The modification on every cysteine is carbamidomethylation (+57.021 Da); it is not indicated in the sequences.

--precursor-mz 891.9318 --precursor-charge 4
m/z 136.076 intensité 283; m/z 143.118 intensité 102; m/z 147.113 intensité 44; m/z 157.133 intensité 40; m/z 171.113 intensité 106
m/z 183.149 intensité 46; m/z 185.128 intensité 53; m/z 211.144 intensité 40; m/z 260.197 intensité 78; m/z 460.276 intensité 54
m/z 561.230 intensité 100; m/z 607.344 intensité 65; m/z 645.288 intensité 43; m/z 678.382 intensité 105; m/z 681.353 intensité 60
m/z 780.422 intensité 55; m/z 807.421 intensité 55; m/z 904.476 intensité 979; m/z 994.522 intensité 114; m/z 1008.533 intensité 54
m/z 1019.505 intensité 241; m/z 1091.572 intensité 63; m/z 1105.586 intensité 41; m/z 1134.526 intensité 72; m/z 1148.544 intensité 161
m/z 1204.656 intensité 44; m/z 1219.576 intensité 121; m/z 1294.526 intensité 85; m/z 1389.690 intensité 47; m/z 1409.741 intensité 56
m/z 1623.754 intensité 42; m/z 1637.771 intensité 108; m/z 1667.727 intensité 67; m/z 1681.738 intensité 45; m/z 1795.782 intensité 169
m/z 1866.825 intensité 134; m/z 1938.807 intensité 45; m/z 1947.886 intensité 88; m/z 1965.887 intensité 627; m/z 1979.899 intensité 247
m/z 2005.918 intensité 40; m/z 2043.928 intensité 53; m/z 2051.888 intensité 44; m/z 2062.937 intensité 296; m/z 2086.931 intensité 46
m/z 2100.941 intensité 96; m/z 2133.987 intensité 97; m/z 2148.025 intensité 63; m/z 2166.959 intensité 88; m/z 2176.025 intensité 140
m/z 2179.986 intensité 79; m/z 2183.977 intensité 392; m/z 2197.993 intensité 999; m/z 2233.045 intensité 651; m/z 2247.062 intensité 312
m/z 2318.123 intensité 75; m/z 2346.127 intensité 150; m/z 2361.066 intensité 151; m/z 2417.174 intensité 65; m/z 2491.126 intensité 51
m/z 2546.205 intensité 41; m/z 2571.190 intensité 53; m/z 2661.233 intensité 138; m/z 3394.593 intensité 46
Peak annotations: 136.08 imm(Y), 143.12 a_2, 147.11 y_1, 157.13 int(LA-CO), 171.11 b_2, 183.15 int(PL-CO), 185.13 int(LA), 211.14 int(PL), 260.20 y_2, 460.28 y_4, 607.34 y_5, 645.29 int(PEAFAE), 678.38 y_6, 681.35 b_8, 780.42 b_9, 807.42 y_7, 904.48 y_8, 994.52 b_11, 1019.51 y_9, 1091.57 b_12, 1148.54 y_10, 1204.66 b_13, 1219.58 y_11, 1389.69 y_13, 1947.89 b_20-H2O, 1965.89 b_20, 2043.93 y_19, 2062.94 b_21, 2100.94 y_20, 2148.03 a_22, 2176.03 b_22, 2179.99 y_21-H2O, 2197.99 y_21, 2233.05 b_23, 2318.12 a_24, 2346.13 b_24, 2361.07 y_22, 2417.17 b_25, 2546.21 b_26, 2571.19 y_24, 2661.23 b_27, 3394.59 y_33
ID: VAGGPLGEVVDPLYPGGSFDPLGLAEDPEAFAELK + a calcium ion in place of two protons (+37.947 Da) (site open)
ID confidence: fairly confident, 90%
Observed mass: 3563.698 Da

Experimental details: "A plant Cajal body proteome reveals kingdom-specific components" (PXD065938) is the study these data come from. Taxonomy: Nicotiana benthamiana. Sample conditions: material: leaf nuclear fractions and isolated Cajal bodies; extract: fluorescence-activated sorted nuclei and particles, crosslink reversed; method: label-free, Orbitrap Exploris 480, top20 HCD; pooled peak list. Digestion: trypsin. Charge deconvolution was applied to those fragments whose charge was readable.